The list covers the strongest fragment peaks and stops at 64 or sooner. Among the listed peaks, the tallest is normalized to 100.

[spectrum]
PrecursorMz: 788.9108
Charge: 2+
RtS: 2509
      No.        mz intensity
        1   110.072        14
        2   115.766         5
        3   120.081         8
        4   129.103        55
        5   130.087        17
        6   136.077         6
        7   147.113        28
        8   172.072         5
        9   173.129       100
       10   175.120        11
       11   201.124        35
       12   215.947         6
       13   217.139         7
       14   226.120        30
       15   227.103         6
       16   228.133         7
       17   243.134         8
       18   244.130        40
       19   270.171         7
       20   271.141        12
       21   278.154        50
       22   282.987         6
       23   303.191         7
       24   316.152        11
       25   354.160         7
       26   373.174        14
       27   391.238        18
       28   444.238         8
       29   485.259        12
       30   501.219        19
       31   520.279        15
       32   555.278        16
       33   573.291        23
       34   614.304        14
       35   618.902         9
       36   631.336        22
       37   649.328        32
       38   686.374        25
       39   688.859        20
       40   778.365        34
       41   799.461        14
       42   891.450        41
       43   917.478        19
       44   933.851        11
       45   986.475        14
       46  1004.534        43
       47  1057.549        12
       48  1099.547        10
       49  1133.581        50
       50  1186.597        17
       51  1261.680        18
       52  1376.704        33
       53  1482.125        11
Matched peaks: 173.129 (a2+), 129.103 (y1-H2O+), 278.154 (y2+), 1133.581 (y9+), 1004.534 (y8+), 891.450 (y7+), 244.130 (int. DK), 201.124 (b2+), 778.365 (y6+), 1376.704 (y11+), 649.328 (y5+), 147.113 (y1+), 686.374 (b6+), 573.291 (b5+), 631.336 (y10++), 688.859 (y11++), 501.219 (int. LEEE), 391.238 (y3+), 1261.680 (y10+), 130.087 (y1-NH3+), 1186.597 (b10+), 555.278 (b5-H2O+), 520.279 (y4+), 799.461 (b7+), 373.174 (int. DKE), 1057.549 (b9+), 485.259 (int. ELLE), 316.152 (b3+), 444.238 (b4+), 243.134 (int. EL)
Call: TVDKELLEEEIMK
Conf.: 0.99
Modifications: none | Explained intensity: 78% | Bond coverage: 11 of 12 | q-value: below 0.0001 | Taxon: Gibberella zeae | Neutral mass: 1575.807 Da | Stretches of unproven order: T1-V2

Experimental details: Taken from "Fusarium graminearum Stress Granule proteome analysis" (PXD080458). Source species: Fusarium graminearum. Protease for the digest: trypsin. Spectra were acquired on Q Exactive.